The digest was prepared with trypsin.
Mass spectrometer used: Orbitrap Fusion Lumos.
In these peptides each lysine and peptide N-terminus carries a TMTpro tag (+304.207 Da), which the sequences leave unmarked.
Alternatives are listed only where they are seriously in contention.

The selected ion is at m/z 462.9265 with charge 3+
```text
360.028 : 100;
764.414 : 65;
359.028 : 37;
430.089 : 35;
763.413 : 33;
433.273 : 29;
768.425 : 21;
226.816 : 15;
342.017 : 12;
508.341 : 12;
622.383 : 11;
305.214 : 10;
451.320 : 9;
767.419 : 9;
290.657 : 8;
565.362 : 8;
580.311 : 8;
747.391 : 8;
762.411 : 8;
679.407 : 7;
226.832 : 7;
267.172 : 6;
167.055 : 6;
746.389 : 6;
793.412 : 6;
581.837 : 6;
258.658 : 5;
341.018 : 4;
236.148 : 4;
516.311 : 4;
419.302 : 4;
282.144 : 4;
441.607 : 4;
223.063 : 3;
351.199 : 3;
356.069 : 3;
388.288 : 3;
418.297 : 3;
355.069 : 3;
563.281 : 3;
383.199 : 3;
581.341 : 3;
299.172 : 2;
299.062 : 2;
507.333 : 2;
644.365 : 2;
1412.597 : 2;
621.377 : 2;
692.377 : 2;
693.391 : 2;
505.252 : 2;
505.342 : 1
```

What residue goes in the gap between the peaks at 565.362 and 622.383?
The separation is 57.021, consistent with glycine (G) at residue mass 57.021.

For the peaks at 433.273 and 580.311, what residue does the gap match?
The gap amounts to 147.038; the matching residue is methionine (M) with oxidation at residue mass 147.035.

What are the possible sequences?
  QM(ox)QGGGGK - firm

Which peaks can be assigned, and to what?
305.214 is tag ion | 433.273 is b1 | 451.320 is y1 | 508.341 is y2 | 516.311 is b2-CH4SO | 563.281 is b2-NH3 | 565.362 is y3 | 580.311 is b2 | 622.383 is y4 | 644.365 is b3-CH4SO | 679.407 is y5

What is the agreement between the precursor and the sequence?
The calculated m/z is 462.9267, so the error is -0.4 ppm.

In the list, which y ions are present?
y1, y2, y3, y4 and y5.

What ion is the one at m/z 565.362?
That peak, m/z 565.362, is y3: the last 3 residues (GGK), charge 1+.